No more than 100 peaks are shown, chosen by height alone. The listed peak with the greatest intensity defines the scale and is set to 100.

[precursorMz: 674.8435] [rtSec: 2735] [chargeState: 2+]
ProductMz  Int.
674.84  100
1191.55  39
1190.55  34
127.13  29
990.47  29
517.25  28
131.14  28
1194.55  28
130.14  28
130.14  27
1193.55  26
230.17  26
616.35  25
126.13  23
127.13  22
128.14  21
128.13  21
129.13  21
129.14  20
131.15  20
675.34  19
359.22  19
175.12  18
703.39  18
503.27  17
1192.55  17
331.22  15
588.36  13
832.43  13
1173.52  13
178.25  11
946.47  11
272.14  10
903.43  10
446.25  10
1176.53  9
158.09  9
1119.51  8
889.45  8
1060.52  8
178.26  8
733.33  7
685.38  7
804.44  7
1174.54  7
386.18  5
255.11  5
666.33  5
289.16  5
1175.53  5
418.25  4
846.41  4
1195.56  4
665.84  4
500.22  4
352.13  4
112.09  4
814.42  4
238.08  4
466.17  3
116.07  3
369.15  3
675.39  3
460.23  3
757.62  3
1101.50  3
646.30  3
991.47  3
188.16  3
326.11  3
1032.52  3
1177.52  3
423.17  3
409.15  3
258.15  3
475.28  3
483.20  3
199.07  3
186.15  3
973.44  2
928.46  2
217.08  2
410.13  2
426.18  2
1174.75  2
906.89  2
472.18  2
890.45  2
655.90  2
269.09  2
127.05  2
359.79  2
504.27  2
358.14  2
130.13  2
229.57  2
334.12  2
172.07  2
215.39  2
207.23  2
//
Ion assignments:
674.84	parent++
127.13	reporter ion
990.47	y10+
517.25	y5+
131.14	reporter ion
130.14	reporter ion
130.14	reporter ion
230.17	whole tag
616.35	b4+
126.13	reporter ion
127.13	reporter ion
128.14	reporter ion
128.13	reporter ion
129.13	reporter ion
129.14	reporter ion
131.15	reporter ion
675.34	parent++ M+1
359.22	b1+
175.12	y1+
703.39	b5+
503.27	b3+
331.22	a1+
588.36	a4+
832.43	b6+
946.47	b8+
272.14	y2-NH3+
903.43	y9+
446.25	b2+
158.09	y1-NH3+
889.45	b7+
1060.52	b9+
733.33	y7+
685.38	b5-H2O+
804.44	a6+
386.18	y3-NH3+
666.33	parent-NH3++
289.16	y2+
418.25	a2+
846.41	y8+
665.84	parent-H2O++
500.22	y5-NH3+
112.09	immonium R-NH3
814.42	b6-H2O+
675.39	a5+
460.23	y4+
646.30	y6+
991.47	y10+ M+1
1032.52	a9+
258.15	internal SGL
475.28	a3+
199.07	internal SE-H2O
973.44	y10-NH3+
928.46	b8-H2O+
217.08	internal SE
890.45	b7+ M+1
504.27	b3+ M+1
358.14	internal EGGN
130.13	reporter ion
172.07	internal GN
Candidate sequences:
  (+229.16)-ESGLSEGGNNR, 0.99
PTMs: a TMT 6/10/11-plex tag on the N-terminus; Molecular formula: C50[13C]4H90N17[15N]O22; Monoisotopic mass: 1347.6582 Da; Precursor error: +10.6 ppm; Intensity explained: 73%; Cleavages seen: 10 of 10; Observed mass: 1347.672 Da

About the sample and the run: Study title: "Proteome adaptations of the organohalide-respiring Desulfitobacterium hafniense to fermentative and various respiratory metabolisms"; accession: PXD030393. Source organism: Desulfitobacterium hafniense DCB-2. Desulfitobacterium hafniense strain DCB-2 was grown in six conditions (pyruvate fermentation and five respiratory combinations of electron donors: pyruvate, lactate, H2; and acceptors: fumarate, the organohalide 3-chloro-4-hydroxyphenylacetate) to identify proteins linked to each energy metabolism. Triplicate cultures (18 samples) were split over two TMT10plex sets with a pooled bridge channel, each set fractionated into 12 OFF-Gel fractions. Conditions of this sample: strain: DCB-2; material: cells; extract: OFF-Gel peptide fraction; fraction: 02. Protease for the digest: trypsin. Peptides were fragmented with HCD and the spectra were recorded on Orbitrap Fusion Lumos.